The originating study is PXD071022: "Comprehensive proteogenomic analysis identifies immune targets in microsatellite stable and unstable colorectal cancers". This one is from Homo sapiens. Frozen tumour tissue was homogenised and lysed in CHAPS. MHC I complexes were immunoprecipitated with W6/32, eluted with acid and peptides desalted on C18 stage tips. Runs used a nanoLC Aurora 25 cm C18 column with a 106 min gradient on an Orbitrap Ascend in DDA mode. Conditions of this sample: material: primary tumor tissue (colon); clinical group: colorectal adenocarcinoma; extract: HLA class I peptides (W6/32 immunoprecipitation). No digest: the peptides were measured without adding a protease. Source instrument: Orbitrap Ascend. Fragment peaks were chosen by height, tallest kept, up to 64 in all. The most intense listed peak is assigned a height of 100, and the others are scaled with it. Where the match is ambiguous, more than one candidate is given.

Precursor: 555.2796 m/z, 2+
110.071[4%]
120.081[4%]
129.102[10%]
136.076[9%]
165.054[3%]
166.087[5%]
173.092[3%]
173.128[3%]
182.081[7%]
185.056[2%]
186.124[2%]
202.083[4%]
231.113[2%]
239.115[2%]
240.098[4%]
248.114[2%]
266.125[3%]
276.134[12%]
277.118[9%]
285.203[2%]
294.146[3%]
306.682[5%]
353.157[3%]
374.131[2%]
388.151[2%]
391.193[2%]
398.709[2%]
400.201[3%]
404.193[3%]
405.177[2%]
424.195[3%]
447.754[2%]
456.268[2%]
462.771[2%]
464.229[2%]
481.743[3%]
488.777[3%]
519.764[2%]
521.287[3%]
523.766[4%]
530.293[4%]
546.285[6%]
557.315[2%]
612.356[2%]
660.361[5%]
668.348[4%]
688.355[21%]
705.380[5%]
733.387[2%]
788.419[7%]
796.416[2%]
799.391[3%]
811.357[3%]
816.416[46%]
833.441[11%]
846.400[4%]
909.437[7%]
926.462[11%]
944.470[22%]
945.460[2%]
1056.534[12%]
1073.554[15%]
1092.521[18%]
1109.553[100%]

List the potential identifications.
RKGNTMQQF [near certain]

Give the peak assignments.
166.09 -> y1+ | 294.15 -> y2+ | 285.20 -> b2+ | 456.27 -> b4+ | 557.32 -> b5+ | 688.36 -> b6+ | 816.42 -> b7+ | 944.47 -> b8+ | 276.13 -> y2-H2O+ | 277.12 -> y2-NH3+ | 404.19 -> y3-H2O+ | 405.18 -> y3-NH3+ | 799.39 -> b7-NH3+ | 400.20 -> b7-NH3++ | 926.46 -> b8-H2O+ | 464.23 -> b8-NH3++ | 660.36 -> a6+ | 788.42 -> a7+ | 1109.55 -> prec+ | 120.08 -> immonium F

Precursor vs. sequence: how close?
The computed m/z is 555.2797; the error is therefore -0.1 ppm.

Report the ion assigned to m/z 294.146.
The annotation at m/z 294.146 is y2+, which stands for the last 2 residues (QF), charge 1+.